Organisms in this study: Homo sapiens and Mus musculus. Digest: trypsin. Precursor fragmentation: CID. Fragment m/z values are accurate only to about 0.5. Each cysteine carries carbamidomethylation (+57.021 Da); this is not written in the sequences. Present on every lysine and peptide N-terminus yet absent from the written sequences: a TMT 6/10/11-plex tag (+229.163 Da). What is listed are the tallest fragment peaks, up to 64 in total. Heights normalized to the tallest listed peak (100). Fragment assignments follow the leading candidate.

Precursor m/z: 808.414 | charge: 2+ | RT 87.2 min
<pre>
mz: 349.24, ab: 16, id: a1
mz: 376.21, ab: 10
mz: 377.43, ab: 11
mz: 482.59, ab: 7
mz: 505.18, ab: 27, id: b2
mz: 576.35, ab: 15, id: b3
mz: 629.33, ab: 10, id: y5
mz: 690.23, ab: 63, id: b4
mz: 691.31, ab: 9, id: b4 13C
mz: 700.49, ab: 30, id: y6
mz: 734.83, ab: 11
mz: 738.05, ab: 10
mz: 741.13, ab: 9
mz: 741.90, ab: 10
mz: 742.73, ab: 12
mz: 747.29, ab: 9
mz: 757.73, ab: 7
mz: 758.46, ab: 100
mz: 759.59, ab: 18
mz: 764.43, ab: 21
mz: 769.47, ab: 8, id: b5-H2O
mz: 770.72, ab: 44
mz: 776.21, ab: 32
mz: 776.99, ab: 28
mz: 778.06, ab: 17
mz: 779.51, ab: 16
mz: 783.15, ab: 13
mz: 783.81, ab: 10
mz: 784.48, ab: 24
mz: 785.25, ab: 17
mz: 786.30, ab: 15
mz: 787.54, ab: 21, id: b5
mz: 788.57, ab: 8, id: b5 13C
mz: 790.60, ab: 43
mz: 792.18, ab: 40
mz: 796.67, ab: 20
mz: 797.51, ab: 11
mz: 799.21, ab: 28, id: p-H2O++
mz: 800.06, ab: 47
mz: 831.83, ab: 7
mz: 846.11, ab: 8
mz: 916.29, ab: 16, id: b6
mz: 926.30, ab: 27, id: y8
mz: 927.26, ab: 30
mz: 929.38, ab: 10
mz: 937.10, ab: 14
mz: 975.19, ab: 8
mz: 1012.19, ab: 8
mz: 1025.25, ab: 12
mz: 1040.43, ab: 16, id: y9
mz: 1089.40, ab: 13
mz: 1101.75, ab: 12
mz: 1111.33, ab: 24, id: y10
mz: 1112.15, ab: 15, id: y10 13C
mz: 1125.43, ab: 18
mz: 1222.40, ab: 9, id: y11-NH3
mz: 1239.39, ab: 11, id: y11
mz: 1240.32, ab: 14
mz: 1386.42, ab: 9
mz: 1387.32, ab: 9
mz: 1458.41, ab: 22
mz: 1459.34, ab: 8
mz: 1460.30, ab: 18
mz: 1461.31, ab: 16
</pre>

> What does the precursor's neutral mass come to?
1614.813 Da, from (m/z − 1.00728) × 2.

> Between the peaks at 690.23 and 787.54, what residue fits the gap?
The step is 97.31; proline (P) has residue mass 97.05 and matches it.

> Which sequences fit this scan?
FQANPEANWGPR
Match confidence: almost certain